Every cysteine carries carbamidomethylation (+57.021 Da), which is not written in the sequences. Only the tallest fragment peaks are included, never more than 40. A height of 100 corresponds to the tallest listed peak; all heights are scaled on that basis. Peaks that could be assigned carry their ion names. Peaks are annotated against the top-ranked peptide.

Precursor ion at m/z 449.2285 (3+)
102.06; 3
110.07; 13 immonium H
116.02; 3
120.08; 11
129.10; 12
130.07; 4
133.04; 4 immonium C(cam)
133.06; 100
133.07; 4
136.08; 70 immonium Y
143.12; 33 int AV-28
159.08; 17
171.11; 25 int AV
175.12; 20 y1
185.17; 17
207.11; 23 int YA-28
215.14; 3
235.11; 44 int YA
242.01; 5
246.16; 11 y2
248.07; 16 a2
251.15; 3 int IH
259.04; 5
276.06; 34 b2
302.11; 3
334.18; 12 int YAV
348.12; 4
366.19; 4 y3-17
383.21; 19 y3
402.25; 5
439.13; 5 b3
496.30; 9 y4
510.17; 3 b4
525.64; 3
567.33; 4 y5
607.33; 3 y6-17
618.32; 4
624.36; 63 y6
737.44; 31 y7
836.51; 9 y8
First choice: DCYAVLGAIHAR
Confidence: near certain
Other candidates: none
Chemical formula: C58H92N18O17S; Precursor error: +2.1 ppm; Matched intensity: 69%; Cleavages seen: 10 of 11; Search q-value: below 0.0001; Neutral mass: 1344.664 Da; Order taken from the database: D1-C2

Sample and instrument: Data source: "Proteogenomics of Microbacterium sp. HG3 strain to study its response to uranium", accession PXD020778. The sample was sourced from Microbacterium sp. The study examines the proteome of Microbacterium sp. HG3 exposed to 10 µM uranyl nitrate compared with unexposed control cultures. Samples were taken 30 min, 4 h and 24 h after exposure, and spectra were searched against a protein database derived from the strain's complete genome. The sample: strain: HG3. Cleaved with trypsin. Data acquired on Q Exactive HF.